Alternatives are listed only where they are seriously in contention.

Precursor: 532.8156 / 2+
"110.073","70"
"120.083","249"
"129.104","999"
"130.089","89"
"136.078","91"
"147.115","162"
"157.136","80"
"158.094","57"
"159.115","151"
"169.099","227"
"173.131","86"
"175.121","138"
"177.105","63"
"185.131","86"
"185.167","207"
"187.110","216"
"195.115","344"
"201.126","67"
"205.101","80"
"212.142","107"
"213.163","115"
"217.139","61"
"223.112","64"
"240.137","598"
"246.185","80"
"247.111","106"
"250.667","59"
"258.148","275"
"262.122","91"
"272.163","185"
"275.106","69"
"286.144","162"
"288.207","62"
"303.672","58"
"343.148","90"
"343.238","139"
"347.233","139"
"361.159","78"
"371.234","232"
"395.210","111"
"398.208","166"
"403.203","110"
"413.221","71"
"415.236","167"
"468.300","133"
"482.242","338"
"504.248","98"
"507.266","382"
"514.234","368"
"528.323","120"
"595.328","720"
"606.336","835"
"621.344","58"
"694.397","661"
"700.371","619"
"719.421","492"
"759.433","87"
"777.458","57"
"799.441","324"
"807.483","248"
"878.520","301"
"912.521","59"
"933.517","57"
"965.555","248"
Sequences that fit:
* VSALVLSGYR (99%)
Modifications: none | Calculated mass: 1063.6026 Da | Mass error: +13.2 ppm | Cleavages seen: 8 of 9 | Protein: Uncharacterized protein (RAK27_06285, A0AAW9JXA3) | Protein's organism: Carnobacterium maltaromaticum | Termini: one end was not made by the enzyme
Matched peaks: 136.078 = Y immonium; 158.094 = y(1)-NH3; 159.115 = a(2); 169.099 = b(2)-H2O; 175.121 = y(1); 187.110 = b(2); 240.137 = b(3)-H2O; 258.148 = b(3); 272.163 = internal-SAL; 343.238 = a(4); 371.234 = b(4); 395.210 = y(3); 482.242 = y(4); 595.328 = y(5); 694.397 = y(6); 807.483 = y(7); 878.520 = y(8); 965.555 = y(9)

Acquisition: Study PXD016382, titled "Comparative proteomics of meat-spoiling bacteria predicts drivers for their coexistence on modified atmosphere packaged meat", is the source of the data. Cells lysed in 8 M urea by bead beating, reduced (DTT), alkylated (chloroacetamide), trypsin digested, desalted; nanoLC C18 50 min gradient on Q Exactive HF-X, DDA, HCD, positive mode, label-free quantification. Experimental condition: material: bacterial cells; medium: meat simulation medium; time: exponential growth phase. The digesting enzyme was trypsin. Mass spectrometer: Q Exactive HF-X. Fragmentation method: HCD.